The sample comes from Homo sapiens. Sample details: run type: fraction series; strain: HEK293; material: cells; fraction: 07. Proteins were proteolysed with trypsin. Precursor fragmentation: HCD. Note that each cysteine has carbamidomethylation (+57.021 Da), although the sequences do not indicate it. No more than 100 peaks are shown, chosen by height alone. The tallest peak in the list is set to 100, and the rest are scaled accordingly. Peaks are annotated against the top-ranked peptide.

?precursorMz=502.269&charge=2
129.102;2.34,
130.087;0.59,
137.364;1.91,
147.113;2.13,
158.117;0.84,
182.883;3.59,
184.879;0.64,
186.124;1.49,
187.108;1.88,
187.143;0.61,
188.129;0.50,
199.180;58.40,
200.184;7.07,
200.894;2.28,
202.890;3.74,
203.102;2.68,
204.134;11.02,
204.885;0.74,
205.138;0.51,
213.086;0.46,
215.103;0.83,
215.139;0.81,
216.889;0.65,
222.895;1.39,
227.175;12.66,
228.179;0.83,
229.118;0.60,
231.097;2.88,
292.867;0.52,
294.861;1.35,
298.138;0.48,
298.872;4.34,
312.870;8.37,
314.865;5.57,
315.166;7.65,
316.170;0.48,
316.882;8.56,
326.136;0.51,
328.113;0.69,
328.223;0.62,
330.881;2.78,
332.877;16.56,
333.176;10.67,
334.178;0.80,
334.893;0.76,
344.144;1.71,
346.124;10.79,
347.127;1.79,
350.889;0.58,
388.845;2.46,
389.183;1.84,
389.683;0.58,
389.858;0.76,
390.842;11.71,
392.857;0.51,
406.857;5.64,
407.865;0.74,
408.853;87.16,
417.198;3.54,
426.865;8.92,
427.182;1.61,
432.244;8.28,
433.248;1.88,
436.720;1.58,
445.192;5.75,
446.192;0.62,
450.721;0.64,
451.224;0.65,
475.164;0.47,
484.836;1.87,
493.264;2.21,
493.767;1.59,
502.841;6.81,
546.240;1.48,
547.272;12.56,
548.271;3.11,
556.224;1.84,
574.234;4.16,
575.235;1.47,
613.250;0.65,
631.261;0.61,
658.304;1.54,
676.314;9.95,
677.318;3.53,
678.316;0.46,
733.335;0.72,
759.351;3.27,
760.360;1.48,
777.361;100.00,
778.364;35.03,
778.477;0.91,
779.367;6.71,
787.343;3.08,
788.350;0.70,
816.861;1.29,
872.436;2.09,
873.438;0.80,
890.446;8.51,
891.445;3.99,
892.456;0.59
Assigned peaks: 147.113 y1 | 204.134 y2 | 333.176 y3 | 432.244 y4 | 547.272 y5 | 676.314 y6 | 777.361 y7 | 389.183 y7^2 | 890.446 y8 | 227.175 b2 | 328.223 b3 | 129.102 y1-H2O | 130.087 y1-NH3 | 186.124 y2-H2O | 187.108 y2-NH3 | 315.166 y3-H2O | 658.304 y6-H2O | 759.351 y7-H2O | 872.436 y8-H2O | 436.720 y8-H2O^2 | 199.180 a2 | 493.264 precursor-H2O^2 | 187.143 internal-IT-CO | 203.102 internal-TE-CO | 213.086 internal-TE-H2O | 215.103 internal-DV | 215.139 internal-IT | 229.118 internal-VQ(deam) | 231.097 internal-TE | 326.136 internal-EDV-H2O | 328.113 internal-TED-H2O | 344.144 internal-EDV | 346.124 internal-TED | 445.192 internal-TEDV | 200.184 a2 M+1 | 205.138 y2 M+1 | 228.179 b2 M+1 | 316.170 y3-H2O M+1 | 334.178 y3 M+1 | 347.127 internal-TED M+1 | 389.683 y7^2 M+1 | 433.248 y4 M+1 | 446.192 internal-TEDV M+1 | 493.767 precursor-H2O^2 M+1 | 548.271 y5 M+1 | 677.318 y6 M+1 | 678.316 y6 M+2 | 760.360 y7-H2O M+1 | 778.364 y7 M+1 | 779.367 y7 M+2 | 873.438 y8-H2O M+1 | 891.445 y8 M+1 | 892.456 y8 M+2
Interpretation: LITEDVQ(deam)GK (prob. 99%)
Molecular formula: C43H74N10O17
Source protein: Small ribosomal subunit protein eS1 (RPS3A, P61247)
Protein positions: 86-94
Organism: Homo sapiens
Measured neutral mass: 1002.523 Da